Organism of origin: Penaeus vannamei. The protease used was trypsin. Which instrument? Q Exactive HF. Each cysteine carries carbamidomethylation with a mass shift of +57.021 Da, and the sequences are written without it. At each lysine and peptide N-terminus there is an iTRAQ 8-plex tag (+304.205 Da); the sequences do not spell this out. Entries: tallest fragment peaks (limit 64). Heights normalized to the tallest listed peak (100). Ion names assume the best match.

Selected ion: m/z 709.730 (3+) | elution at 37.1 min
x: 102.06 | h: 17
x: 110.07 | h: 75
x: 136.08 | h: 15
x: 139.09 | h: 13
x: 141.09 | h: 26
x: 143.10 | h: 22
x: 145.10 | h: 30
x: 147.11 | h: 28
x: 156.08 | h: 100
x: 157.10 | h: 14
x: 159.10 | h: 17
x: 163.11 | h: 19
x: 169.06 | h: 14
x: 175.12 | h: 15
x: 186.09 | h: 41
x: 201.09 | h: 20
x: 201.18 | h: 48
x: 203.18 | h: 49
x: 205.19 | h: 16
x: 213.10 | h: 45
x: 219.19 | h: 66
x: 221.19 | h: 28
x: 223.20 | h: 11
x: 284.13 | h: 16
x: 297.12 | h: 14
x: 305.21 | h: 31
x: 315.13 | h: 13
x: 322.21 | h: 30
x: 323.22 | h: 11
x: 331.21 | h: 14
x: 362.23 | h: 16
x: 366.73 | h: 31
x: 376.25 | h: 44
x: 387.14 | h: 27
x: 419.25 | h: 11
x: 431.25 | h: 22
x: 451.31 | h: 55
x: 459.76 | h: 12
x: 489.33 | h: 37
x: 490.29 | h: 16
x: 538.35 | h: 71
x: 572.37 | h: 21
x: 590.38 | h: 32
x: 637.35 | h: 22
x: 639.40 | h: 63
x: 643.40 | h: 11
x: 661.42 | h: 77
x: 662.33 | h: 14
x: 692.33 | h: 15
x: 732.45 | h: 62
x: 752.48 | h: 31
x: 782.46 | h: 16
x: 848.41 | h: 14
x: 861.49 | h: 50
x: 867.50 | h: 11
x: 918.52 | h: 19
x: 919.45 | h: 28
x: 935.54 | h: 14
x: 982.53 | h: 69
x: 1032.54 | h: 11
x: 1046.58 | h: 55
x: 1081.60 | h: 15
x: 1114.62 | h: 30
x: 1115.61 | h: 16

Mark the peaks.
451.31	y1
538.35	y2
639.40	y3
752.48	y4
867.50	y5
982.53	y6
1081.60	y7
376.25	b1
489.33	b2
590.38	b3
661.42	b4
732.45	b5
861.49	b6
918.52	b7
1046.58	b8
572.37	b3-18
643.40	b4-18
297.12	int. EGQ-18
315.13	int. EGQ
102.06	imm. E

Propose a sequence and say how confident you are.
{"ALTAAEGQVN(deam)DLTSK": "99%"}

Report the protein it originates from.
Lamin Dm0 (C7M84_010973, A0A3R7Q7T6), residues 18 to 32.

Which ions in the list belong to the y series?
y1, y2, y3, y4, y5, y6 and y7.